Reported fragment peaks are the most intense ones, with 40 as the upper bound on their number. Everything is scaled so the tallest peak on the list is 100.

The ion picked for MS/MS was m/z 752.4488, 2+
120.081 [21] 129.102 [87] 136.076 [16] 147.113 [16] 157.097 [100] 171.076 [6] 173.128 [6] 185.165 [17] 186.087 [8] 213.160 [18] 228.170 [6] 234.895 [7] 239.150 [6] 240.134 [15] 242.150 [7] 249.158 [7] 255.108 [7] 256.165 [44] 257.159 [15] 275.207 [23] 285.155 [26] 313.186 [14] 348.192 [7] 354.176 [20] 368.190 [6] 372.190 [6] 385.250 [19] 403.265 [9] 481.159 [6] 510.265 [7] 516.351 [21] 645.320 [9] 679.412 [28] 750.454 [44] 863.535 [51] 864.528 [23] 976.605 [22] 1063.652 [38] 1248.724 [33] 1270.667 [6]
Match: (carb)-LVGQSIIAYLQKK
Match confidence: confident, 99%
Modified residues: carbamylation on the N-terminus; Molecular formula: C69H118N18O19; Source protein: Coatomer subunit alpha (COPA, P53621); Residues: 620-632; Species: Homo sapiens; Measured neutral mass: 1502.883 Da
Ion assignments:
129.102,a(1)
136.076,immonium Y
147.113,y(1)
157.097,b(1)
186.087,int(GQ)
228.170,a(2)
242.150,int(LQ)
256.165,b(2)
257.159,int(QK)
275.207,y(2)
285.155,int(VGQ)
313.186,b(3)
348.192,int(IAY)
372.190,int(VGQS)
403.265,y(3)
510.265,b(5)-H2O
516.351,y(4)
679.412,y(5)
750.454,y(6)
863.535,y(7)
976.605,y(8)
1063.652,y(9)
1248.724,y(11)

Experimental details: The origin of the sample is Homo sapiens. Experimental condition: material: lung tissue; clinical group: lung squamous cell carcinoma tumor; method: label-free LC-MS/MS, Q Exactive, basic reversed-phase fractionation; fraction: bRPLC fraction 04. The enzyme used for digestion was trypsin. Fragmented by HCD.